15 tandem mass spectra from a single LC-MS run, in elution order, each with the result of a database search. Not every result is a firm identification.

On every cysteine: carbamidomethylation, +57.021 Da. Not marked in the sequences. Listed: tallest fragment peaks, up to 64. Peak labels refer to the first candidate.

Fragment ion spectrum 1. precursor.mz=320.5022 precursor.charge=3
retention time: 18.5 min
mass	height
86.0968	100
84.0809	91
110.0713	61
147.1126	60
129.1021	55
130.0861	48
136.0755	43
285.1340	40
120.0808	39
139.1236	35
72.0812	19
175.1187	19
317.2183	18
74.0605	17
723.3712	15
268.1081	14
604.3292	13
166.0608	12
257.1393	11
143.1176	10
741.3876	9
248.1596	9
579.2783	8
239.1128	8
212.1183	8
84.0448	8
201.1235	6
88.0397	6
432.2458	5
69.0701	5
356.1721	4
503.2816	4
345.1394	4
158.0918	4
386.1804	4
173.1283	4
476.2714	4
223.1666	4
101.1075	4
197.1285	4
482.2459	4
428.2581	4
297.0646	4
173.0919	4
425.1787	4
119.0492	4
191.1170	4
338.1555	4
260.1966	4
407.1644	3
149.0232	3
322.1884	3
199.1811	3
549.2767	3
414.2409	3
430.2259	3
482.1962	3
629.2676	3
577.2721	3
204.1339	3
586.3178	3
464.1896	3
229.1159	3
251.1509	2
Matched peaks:
* 147.1126 = y1 +K
* 74.0605 = y1 2+
* 260.1966 = y2 +I
* 317.2183 = y3 +G
* 432.2458 = y4 +D
* 503.2816 = y5 +A
* 604.3292 = y6 +T
* 741.3876 = y7 +H
* 356.1721 = b3 +AFH
* 229.1159 = b4 2+ +T
* 129.1021 = y1-H2O
* 130.0861 = y1-NH3
* 586.3178 = y6-H2O
* 723.3712 = y7-H2O
* 191.1170 = a2
* 173.0919 = int(TA)
* 239.1128 = int(HT)
* 257.1393 = int(FH-CO)
* 285.1340 = int(FH)
* 345.1394 = int(TADG)
* 386.1804 = int(FHT)
* 425.1787 = int(HTAD)
* 84.0809 = immonium K-NH3
* 86.0968 = immonium L/I
* 88.0397 = immonium D
* 101.1075 = immonium K
* 110.0713 = immonium H
* 120.0808 = immonium F
Shortlist:
- AFHTADGIK	99%

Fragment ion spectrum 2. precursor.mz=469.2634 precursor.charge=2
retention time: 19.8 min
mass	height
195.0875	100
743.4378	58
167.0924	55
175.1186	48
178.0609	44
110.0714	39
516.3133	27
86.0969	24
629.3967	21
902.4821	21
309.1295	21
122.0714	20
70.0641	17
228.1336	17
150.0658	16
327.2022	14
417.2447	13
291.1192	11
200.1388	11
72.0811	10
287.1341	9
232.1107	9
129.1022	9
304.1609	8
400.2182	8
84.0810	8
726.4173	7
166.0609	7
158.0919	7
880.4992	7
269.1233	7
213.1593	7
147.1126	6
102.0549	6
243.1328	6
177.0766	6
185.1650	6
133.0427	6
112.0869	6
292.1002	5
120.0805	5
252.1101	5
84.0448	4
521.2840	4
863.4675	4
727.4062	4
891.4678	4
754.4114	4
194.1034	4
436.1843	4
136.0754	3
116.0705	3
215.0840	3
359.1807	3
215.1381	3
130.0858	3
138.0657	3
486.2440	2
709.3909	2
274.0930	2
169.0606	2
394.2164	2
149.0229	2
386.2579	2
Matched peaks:
* 175.1186 = y1 +R
* 304.1609 = y2 +E
* 417.2447 = y3 +I
* 516.3133 = y4 +V
* 629.3967 = y5 +I
* 743.4378 = y6 +N
* 880.4992 = y7 +H
* 195.0875 = b2 +GH
* 309.1295 = b3 +N
* 521.2840 = b5 +IV
* 158.0919 = y1-NH3
* 287.1341 = y2-NH3
* 400.2182 = y3-NH3
* 726.4173 = y6-NH3
* 863.4675 = y7-NH3
* 177.0766 = b2-H2O
* 291.1192 = b3-H2O
* 292.1002 = b3-NH3
* 167.0924 = a2
* 185.1650 = int(IV-CO)
* 200.1388 = int(NI-CO)
* 213.1593 = int(IV)
* 215.1381 = int(IE-CO)
* 228.1336 = int(NI)
* 243.1328 = int(IE)
* 252.1101 = int(HN)
* 327.2022 = int(NIV)
* 72.0811 = immonium V
* 84.0448 = immonium E-H2O
* 86.0969 = immonium L/I
* 102.0549 = immonium E
* 110.0714 = immonium H
* 112.0869 = immonium R-NH3
Shortlist:
- GHNIVIER	99%

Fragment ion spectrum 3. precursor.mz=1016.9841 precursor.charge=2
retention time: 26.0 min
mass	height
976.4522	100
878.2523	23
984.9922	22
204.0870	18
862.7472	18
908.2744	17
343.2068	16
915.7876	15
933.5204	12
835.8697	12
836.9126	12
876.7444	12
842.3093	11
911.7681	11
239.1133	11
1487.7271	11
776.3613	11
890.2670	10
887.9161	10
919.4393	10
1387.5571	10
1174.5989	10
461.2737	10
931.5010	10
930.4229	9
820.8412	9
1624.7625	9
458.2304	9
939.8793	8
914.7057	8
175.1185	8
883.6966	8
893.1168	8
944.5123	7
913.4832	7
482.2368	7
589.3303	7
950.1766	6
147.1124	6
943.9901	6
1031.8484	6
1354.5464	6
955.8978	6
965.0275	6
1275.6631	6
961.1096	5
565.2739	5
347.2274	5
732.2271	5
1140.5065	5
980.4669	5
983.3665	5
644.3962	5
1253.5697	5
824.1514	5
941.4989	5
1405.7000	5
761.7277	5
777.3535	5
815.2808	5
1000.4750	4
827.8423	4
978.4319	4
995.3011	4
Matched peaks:
* 147.1124 = y1 +K
* 347.2274 = y3 +SL
* 461.2737 = y4 +N
* 589.3303 = y5 +Q
* 1174.5989 = y10
* 1275.6631 = y11 +T
* 776.3613 = y13 2+ +M(+15.99)E
* 482.2368 = b4
* 941.4989 = y8-NH3
* 1487.7271 = y13-CH4SO
* 565.2739 = b5-CH4SO
Shortlist:
- DKTHM(+15.99)ETSEQLQQNSLK	90%

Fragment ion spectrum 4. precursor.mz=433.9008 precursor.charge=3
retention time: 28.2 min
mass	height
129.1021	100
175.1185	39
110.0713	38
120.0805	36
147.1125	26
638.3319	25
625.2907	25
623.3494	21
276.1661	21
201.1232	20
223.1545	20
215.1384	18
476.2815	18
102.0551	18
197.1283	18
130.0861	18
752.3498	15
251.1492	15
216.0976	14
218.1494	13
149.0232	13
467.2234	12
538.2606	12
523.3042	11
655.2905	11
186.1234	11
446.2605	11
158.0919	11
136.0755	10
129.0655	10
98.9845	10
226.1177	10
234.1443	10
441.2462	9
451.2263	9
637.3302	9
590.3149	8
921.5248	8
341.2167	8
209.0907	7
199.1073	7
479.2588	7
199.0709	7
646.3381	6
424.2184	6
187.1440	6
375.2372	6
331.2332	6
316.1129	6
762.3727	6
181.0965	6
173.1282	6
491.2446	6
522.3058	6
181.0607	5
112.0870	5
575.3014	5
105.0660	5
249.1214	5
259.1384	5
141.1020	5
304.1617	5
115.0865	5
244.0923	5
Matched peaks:
* 147.1125 = y1 +K
* 218.1494 = y2 +A
* 331.2332 = y3 +L
* 446.2605 = y4 +D
* 575.3014 = y5 +E
* 646.3381 = y6 +A
* 441.2462 = b4
* 129.1021 = y1-H2O
* 130.0861 = y1-NH3
* 201.1232 = y2-NH3
* 226.1177 = b2-NH3
* 424.2184 = b4-NH3
* 522.3058 = b5-H2O
* 637.3302 = b6-NH3
* 102.0551 = immonium E
Shortlist:
- NKPTVNAEDLAK	99%

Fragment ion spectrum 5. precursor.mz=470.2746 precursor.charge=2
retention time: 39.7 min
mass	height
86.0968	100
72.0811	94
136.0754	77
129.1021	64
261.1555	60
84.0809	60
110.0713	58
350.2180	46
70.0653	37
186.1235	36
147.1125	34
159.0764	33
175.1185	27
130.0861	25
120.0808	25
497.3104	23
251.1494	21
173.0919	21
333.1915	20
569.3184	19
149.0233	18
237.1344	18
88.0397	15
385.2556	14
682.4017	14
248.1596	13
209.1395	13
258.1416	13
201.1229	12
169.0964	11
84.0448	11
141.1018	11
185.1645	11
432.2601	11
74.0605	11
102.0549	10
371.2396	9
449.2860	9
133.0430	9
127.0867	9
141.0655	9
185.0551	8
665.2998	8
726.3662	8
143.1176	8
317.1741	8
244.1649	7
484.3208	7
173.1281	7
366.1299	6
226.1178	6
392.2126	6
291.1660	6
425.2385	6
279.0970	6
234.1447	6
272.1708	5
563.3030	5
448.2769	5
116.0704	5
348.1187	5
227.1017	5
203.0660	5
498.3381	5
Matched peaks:
* 147.1125 = y1 +K
* 333.1915 = y2 +W
* 432.2601 = y3 +V
* 569.3184 = y4 +H
* 682.4017 = y5 +I
* 159.0764 = b2 +SA
* 258.1416 = b3 +V
* 129.1021 = y1-H2O
* 130.0861 = y1-NH3
* 141.0655 = b2-H2O
* 350.2180 = int(VIH)
* 449.2860 = int(VIHV)
* 72.0811 = immonium V
* 84.0809 = immonium K-NH3
* 86.0968 = immonium L/I
* 110.0713 = immonium H
Shortlist:
- SAVIHVWK	99%

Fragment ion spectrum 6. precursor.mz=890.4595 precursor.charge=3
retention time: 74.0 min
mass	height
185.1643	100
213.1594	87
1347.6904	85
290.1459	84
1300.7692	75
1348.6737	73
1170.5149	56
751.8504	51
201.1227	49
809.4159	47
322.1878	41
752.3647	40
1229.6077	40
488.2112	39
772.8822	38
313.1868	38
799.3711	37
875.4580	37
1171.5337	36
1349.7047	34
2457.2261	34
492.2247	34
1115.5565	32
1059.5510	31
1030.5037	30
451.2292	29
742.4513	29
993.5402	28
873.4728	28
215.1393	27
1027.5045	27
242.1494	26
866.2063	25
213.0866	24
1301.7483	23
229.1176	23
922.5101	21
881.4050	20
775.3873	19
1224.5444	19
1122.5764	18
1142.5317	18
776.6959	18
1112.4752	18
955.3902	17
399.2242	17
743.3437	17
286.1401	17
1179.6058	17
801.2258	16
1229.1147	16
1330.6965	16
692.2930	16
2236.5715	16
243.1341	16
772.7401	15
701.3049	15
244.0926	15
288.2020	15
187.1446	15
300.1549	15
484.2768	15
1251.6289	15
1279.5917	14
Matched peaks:
* 290.1459 = y2 +DR
* 809.4159 = y6
* 922.5101 = y7 +I
* 993.5402 = y8 +A
* 1122.5764 = y9 +E
* 1347.6904 = y11 +PQ
* 2457.2261 = y21
* 1229.1147 = y21 2+
* 213.1594 = b2 +VI
* 185.1643 = a2
* 286.1401 = int(VEG)
* 300.1549 = int(EGI)
* 399.2242 = int(IVEG)
* 1229.6077 = y21 2+ 13C
Shortlist:
- VIVEGICHQGTKPQEAIYIKDDR	90%

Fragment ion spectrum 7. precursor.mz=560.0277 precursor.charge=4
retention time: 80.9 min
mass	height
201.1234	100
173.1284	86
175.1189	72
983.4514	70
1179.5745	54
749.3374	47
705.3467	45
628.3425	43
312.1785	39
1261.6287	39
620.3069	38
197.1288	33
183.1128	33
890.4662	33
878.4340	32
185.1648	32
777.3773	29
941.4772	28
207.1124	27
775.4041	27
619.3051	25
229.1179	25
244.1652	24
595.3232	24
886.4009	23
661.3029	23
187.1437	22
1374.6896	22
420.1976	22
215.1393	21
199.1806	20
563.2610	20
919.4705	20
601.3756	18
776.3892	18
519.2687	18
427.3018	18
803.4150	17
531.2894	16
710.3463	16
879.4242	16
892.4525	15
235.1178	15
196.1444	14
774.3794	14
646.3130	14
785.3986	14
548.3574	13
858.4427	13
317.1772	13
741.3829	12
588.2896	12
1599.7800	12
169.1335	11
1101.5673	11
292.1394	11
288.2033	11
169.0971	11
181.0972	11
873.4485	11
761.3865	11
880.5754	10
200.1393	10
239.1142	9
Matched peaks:
* 175.1189 = y1 +R
* 563.2610 = y4 +VCE
* 749.3374 = y5 +W
* 886.4009 = y6 +H
* 983.4514 = y7 +P
* 1179.5745 = y9 +PV
* 229.1179 = b2 +EV
* 775.4041 = b8-H2O
* 201.1234 = a2
* 292.1394 = int(PGH)
* 420.1976 = int(PGHQ)
* 588.2896 = int(PAPGHQ)
Shortlist:
- EVIEPAPGHQPVPHWVCER	90%

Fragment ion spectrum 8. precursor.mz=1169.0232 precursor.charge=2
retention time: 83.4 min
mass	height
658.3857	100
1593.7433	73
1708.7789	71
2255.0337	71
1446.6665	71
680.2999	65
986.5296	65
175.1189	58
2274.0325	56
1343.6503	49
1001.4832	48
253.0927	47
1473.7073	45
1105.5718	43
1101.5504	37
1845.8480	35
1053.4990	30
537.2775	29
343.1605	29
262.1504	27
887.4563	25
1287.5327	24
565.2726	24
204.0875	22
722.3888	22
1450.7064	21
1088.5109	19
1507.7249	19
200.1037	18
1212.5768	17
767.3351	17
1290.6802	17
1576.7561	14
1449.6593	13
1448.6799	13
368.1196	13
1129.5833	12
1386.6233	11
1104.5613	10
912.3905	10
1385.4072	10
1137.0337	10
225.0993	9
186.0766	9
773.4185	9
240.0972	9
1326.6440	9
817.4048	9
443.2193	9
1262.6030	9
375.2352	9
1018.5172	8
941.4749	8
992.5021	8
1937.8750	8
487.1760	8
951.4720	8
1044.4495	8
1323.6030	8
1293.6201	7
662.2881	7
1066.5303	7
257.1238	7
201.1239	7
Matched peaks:
* 175.1189 = y1 +R
* 262.1504 = y2 +S
* 375.2352 = y3 +I
* 722.3888 = y6 +SM(+15.99)L
* 951.4720 = y8 +ND
* 1293.6201 = y11 +QDV
* 200.1037 = b3 +AGA
* 565.2726 = b6 +LDH
* 680.2999 = b7 +D
* 767.3351 = b8 +S
* 1044.4495 = b10 +YN
* 1287.5327 = b12 +QD
* 658.3857 = y6-CH4SO
* 773.4185 = y7-CH4SO
* 887.4563 = y8-CH4SO
* 986.5296 = y9-CH4SO
* 1101.5504 = y10-CH4SO
* 1708.7789 = y15-CH4SO
* 1845.8480 = y16-CH4SO
* 662.2881 = b7-H2O
* 912.3905 = b9-H2O
* 537.2775 = a6
* 1137.0337 = prec-CH4SO 2+
Shortlist:
- AGALDHDSYNQDVNDSM(+15.99)LISR	99%

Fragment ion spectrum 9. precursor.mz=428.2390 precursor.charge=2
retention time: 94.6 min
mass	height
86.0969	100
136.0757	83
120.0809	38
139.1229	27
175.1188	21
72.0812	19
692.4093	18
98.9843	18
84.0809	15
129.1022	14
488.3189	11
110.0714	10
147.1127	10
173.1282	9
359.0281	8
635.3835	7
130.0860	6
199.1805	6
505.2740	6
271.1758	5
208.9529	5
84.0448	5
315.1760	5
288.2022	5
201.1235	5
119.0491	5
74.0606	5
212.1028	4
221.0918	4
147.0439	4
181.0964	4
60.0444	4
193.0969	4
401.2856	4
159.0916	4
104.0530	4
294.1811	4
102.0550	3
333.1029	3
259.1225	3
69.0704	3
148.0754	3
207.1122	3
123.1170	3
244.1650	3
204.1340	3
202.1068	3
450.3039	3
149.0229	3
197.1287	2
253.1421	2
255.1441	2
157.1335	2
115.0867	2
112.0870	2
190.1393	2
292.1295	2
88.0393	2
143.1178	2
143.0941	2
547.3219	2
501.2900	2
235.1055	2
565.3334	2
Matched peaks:
* 175.1188 = y1 +R
* 288.2022 = y2 +L
* 401.2856 = y3 +L
* 488.3189 = y4 +S
* 635.3835 = y5 +F
* 692.4093 = y6 +G
* 221.0918 = b2 +YG
* 271.1758 = y2-NH3
* 193.0969 = a2
* 173.1282 = int(SL-CO)
* 201.1235 = int(SL)
* 207.1122 = int(FS-CO)
* 235.1055 = int(FS)
* 292.1295 = int(GFS)
* 60.0444 = immonium S
* 86.0969 = immonium L/I
* 112.0870 = immonium R-NH3
* 120.0809 = immonium F
* 136.0757 = immonium Y
Shortlist:
- YGFSLLR	99%

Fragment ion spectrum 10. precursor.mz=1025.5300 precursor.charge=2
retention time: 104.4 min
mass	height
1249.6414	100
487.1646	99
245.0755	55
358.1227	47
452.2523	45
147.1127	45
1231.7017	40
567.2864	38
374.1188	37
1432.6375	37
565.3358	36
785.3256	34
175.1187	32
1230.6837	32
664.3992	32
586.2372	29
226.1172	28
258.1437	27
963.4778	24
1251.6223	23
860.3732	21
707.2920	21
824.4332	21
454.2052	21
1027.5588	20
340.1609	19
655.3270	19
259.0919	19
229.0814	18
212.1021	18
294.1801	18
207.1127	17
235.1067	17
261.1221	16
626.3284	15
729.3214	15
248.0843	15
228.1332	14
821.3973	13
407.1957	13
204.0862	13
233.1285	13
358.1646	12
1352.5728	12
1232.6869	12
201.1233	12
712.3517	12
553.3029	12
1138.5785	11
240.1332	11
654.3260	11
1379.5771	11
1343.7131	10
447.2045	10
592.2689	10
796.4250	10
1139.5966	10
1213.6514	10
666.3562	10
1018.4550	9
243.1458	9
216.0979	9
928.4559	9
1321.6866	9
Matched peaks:
* 147.1127 = y1 +K
* 294.1801 = y2 +F
* 452.2523 = y4 +GT
* 565.3358 = y5 +I
* 664.3992 = y6 +V
* 1230.6837 = y11
* 235.1067 = b2 +YA
* 592.2689 = b5 +NKD
* 707.2920 = b6 +D
* 1213.6514 = y11-NH3
* 207.1127 = a2
Shortlist:
- YANKDDLPNQNIVIGTFK	99%

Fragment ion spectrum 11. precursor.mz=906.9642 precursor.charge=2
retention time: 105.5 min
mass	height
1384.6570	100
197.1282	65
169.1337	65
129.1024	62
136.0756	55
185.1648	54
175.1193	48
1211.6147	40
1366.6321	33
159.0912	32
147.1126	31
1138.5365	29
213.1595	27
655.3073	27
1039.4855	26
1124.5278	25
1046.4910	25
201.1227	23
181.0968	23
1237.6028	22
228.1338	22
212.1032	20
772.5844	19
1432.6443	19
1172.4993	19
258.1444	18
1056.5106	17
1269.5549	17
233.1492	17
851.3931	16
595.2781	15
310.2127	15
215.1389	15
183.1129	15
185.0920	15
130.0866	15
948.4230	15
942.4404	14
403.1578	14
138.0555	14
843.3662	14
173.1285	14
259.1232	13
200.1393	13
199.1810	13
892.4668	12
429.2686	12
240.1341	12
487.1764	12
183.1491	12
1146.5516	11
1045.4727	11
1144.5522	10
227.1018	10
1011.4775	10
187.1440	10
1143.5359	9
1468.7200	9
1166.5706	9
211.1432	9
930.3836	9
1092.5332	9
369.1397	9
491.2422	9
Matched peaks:
* 233.1492 = y2 +IT
* 429.2686 = y4 +PV
* 213.1595 = b2 +IV
* 1384.6570 = b13
* 215.1389 = y2-H2O
* 1124.5278 = b11-H2O
* 1237.6028 = b12-H2O
* 1366.6321 = b13-H2O
* 185.1648 = a2
* 310.2127 = int(PVI)
Shortlist:
- IVDDSTVSHTSLEPVIT	60%
- other	40%

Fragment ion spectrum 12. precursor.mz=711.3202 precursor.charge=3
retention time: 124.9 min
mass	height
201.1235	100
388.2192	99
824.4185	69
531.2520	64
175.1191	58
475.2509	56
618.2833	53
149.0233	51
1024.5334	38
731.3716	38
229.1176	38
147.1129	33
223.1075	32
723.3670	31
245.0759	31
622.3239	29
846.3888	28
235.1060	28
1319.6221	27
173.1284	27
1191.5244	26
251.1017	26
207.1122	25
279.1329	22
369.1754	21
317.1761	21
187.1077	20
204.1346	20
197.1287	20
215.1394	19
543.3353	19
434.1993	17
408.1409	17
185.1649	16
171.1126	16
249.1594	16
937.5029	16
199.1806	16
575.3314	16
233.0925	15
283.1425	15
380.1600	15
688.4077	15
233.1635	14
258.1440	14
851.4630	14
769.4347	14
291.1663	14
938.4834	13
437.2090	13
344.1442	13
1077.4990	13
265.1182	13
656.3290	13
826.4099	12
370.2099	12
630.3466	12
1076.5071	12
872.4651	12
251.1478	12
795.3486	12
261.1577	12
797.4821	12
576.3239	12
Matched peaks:
* 175.1191 = y1 +R
* 434.1993 = y4 +SGD
* 531.2520 = y5 +P
* 618.2833 = y6 +S
* 731.3716 = y7 +L
* 846.3888 = y8 +D
* 229.1176 = b2 +VE
* 344.1442 = b3 +D
* 1076.5071 = y10-CH4SO
* 1191.5244 = y11-CH4SO
* 1319.6221 = y12-CH4SO
* 201.1235 = a2
* 408.1409 = int(DEY)
Shortlist:
- VEDEYLKDFM(+15.99)DLSPSGDR	90%

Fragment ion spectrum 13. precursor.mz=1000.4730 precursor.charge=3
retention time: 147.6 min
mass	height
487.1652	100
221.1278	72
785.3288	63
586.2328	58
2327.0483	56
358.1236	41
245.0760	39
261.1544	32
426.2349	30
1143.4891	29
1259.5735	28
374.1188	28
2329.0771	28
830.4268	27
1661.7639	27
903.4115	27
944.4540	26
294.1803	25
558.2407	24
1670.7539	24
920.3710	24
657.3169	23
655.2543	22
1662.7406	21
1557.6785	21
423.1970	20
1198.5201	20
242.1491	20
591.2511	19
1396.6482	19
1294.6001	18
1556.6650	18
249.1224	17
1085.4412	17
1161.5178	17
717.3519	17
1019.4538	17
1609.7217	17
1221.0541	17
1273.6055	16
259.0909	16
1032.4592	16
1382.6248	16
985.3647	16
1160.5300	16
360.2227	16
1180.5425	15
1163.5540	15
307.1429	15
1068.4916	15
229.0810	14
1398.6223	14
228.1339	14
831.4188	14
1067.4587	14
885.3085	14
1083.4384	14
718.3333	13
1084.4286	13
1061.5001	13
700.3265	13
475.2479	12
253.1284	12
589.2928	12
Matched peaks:
* 261.1544 = y2 +NK
* 360.2227 = y3 +V
* 475.2479 = y4 +D
* 589.2928 = y5 +N
* 717.3519 = y6 +Q
* 903.4115 = y8 +AD
* 1032.4592 = y9 +E
* 1160.5300 = y10 +Q
* 1259.5735 = y11 +V
* 1396.6482 = y12 +H
* 1556.6650 = y13 +C
* 249.1224 = b2 +TF
* 700.3265 = y6-NH3
* 1143.4891 = y10-NH3
* 657.3169 = b6-NH3
* 221.1278 = a2
* 426.2349 = int(PTIN)
* 558.2407 = int(PTTEE)
* 1557.6785 = y13 13C
Shortlist:
- TFPTINPTTEEVICHVQEADQNDVNK	99%

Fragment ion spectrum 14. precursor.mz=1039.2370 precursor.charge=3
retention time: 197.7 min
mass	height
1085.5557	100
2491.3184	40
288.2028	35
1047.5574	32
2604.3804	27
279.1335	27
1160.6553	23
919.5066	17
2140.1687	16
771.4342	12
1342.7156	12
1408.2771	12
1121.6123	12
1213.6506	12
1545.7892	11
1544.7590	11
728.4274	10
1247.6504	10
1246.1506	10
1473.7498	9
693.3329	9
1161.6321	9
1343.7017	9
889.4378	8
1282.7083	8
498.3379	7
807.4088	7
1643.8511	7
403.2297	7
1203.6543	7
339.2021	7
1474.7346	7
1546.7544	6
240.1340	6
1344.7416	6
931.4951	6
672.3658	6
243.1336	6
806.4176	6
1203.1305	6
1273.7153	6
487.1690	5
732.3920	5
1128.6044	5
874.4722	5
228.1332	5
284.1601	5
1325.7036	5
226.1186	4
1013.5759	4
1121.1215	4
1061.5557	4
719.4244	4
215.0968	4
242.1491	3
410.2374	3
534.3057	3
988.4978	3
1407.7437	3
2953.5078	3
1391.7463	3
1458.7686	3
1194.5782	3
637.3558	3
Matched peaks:
* 288.2028 = y2 +LR
* 498.3379 = y4 +PI
* 728.4274 = y6 +TE
* 1128.6044 = y10
* 2140.1687 = y19
* 1121.1215 = y20 2+ +T
* 2491.3184 = y22 +SY
* 1246.1506 = y22 2+
* 2604.3804 = y23 +L
* 284.1601 = b3-H2O
Shortlist:
- TTVPLLSYTSVSALVIWRPTSDTEPILR	90%

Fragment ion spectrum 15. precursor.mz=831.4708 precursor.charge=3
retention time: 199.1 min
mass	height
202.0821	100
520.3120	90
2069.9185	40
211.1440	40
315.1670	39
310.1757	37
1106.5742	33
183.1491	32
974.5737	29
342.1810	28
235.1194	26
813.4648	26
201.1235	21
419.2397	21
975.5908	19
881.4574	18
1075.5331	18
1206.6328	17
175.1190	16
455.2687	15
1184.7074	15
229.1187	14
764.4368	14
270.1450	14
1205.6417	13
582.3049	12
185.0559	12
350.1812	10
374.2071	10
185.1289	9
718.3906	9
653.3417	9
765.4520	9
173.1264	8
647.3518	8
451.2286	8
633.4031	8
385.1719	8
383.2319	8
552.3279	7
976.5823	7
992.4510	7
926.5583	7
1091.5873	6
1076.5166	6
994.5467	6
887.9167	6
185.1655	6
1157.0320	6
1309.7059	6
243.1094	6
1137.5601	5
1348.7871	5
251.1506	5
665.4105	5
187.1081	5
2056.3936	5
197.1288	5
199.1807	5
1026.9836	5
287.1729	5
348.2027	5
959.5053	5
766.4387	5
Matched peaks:
* 310.1757 = y2 +YK
* 520.3120 = y4 +PI
* 764.4368 = y6 +ML
* 974.5737 = y8 +PI
* 1184.7074 = y10 +PL
* 202.0821 = b2 +SN
* 315.1670 = b3 +L
* 374.2071 = y6-NH3 2+
* 185.0559 = b2-NH3
* 287.1729 = a3
* 348.2027 = int(PHL)
* 419.2397 = int(IAPH)
* 455.2687 = int(LPIM)
* 582.3049 = int(PHLAY)
Shortlist:
- SNLIDIAPHLAYPLPIMLPIYK	90%

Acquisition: Sample from Schistosoma mansoni. Protease used: trypsin.